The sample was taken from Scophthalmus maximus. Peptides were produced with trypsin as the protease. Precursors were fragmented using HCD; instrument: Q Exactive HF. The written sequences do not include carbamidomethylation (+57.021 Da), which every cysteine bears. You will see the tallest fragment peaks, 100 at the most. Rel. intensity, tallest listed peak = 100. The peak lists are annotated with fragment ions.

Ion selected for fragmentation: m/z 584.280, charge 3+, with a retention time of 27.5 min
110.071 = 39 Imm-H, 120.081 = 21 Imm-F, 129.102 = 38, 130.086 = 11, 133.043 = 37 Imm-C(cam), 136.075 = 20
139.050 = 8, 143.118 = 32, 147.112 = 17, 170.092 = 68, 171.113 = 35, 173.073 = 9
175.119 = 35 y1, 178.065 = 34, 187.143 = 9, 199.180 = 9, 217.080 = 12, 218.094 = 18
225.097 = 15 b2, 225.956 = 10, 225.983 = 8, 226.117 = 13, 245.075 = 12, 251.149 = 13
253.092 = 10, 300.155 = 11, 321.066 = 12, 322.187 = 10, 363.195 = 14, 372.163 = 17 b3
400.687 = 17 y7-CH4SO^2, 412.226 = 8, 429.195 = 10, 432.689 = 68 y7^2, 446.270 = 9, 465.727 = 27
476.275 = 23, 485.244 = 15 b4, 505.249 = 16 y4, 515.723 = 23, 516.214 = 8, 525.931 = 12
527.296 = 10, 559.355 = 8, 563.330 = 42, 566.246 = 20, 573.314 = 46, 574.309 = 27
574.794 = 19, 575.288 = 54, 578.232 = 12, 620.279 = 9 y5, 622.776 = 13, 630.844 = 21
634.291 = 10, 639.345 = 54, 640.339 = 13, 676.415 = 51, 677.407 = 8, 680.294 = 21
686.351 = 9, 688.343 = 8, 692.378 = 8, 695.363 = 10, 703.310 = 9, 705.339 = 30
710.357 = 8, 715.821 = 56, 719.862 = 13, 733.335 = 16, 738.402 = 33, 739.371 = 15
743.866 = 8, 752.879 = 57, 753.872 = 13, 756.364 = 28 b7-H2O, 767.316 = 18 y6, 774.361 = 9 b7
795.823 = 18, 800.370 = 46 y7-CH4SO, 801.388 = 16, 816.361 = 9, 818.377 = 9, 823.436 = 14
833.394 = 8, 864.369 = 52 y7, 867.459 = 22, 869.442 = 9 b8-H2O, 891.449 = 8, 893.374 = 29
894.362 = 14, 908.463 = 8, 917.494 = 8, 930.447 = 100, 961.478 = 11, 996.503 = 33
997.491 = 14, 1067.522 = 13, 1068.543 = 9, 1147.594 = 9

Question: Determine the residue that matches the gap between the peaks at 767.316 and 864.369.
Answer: gap=97.053; residue=proline (P); residue mass=97.053

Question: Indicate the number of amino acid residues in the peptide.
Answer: It has 15 residues.

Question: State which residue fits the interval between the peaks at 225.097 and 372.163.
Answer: A residue mass of 147.068, that of phenylalanine (F), matches the observed gap of 147.066.

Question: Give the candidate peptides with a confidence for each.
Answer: {"SHFISTTLPM(+15.99)DCAVR": "99%"}
Likely also present: VAEEVYLSTR (2+, m/z 583.81): b2 171.11, b3 300.16, y3 363.20, b4 429.20, y5 639.35, y7 867.46